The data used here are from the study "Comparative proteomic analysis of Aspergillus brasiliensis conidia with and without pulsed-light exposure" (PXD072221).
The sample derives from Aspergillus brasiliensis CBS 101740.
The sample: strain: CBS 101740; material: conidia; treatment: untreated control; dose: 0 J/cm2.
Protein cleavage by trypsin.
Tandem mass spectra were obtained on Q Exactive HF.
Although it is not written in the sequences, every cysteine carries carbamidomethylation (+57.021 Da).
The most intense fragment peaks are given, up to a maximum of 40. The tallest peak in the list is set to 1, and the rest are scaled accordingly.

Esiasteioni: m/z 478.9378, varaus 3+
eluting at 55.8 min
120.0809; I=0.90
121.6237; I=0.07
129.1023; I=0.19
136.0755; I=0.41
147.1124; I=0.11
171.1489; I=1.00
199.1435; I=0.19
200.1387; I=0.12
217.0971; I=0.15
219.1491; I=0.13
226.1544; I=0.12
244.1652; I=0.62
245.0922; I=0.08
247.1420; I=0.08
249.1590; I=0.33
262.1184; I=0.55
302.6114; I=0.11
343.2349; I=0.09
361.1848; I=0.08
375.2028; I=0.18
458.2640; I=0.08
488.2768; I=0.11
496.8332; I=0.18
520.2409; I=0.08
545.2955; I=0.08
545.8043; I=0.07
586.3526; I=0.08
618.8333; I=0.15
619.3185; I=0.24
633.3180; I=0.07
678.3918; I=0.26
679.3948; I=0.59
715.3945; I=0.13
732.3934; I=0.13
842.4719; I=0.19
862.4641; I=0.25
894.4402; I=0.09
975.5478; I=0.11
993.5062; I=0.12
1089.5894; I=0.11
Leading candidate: VVFNLFEKDVPK
Est. probability: 99%
Chemical formula: C69H107N15O18
Monoisotopic mass: 1433.7919 Da
Error: -0.2 ppm
Cleavages seen: 10 of 11
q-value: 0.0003
Protein: Peptidyl-prolyl cis-trans isomerase (ASPBRDRAFT_42598, A0A1L9UMX5)
Residues: 26-37
Species: Aspergillus brasiliensis
Order taken from the database: none
Labelled peaks:
120.0809 immonium F
129.1023 y(1)-H2O
147.1124 y(1)
171.1489 a(2)
199.1435 b(2)
219.1491 int(VF-CO)
226.1544 y(2)-H2O
244.1652 y(2)
247.1420 int(VF)
262.1184 int(FN)
343.2349 y(3)
361.1848 int(VFN)
375.2028 int(FNL)
458.2640 y(4)
488.2768 y(8)(2+)
520.2409 int(FEKD)
545.2955 y(9)(2+)
586.3526 y(5)
618.8333 y(10)(2+)
715.3945 y(6)
862.4641 y(7)
975.5478 y(8)
1089.5894 y(9)